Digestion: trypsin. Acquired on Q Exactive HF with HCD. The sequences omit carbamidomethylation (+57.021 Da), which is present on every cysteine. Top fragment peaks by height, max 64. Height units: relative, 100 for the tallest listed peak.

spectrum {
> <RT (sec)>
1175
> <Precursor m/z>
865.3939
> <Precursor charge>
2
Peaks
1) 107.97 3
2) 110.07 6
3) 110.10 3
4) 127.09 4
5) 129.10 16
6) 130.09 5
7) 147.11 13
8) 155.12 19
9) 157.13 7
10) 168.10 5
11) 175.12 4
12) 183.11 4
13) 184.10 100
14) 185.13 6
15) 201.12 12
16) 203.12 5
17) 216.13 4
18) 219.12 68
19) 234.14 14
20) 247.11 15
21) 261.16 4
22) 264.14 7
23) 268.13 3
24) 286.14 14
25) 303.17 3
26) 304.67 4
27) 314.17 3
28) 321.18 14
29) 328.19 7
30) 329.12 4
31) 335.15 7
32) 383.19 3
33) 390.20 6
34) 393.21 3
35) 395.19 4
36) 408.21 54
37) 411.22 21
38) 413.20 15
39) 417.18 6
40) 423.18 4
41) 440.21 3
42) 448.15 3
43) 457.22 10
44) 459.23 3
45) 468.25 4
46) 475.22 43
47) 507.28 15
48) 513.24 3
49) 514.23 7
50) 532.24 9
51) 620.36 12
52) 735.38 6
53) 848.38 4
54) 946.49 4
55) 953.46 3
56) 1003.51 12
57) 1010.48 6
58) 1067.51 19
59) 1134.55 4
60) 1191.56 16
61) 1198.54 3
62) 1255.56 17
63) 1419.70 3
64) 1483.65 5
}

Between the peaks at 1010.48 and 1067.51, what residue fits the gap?
Peak-to-peak difference 57.03; matches glycine (G), residue mass 57.02.

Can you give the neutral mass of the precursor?
The calculation (m/z − 1.00728) × 2 returns 1728.773 Da.

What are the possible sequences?
M[+15.9949]VK[+100.0160]GMGGAM[+15.9949]DLVSSSK [high, 99%]

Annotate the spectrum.
y1-H2O (129.10); y1-NH3 (130.09); y1 (147.11); b2-CH4SO (183.11); y2-H2O (216.13); a2 (219.12); y2 (234.14); b2 (247.11); int. K[+100.0160]G (286.14); y3-H2O (303.17); y3 (321.18); int. VK[+100.0160] (328.19); y4-H2O (390.20); y4 (408.21); b3-CH4SO (411.22); int. K[+100.0160]GM (417.18); b3-H2O (457.22); b3 (475.22); y5 (507.28); b4-H2O (514.23); b4 (532.24); y6 (620.36); y7 (735.38); b8 (848.38); y10-CH4SO (946.49); y9 (953.46); y11-CH4SO (1003.51); y10 (1010.48); y11 (1067.51); y12-CH4SO (1134.55); y13-CH4SO (1191.56); y12 (1198.54); y13 (1255.56); y14 (1483.65)

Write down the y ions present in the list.
y1, y2, y3, y4, y5, y6, y7, y9, y10, y11, y12, y13 and y14.

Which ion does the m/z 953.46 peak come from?
Ion y9 is the peak at m/z 953.46: the last 9 residues (AMDLVSSSK), charge 1+.

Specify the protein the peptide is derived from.
Succinyl-CoA:3-ketoacid coenzyme A transferase 1, mitochondrial (Oxct1, Q9D0K2), residues 419 to 434.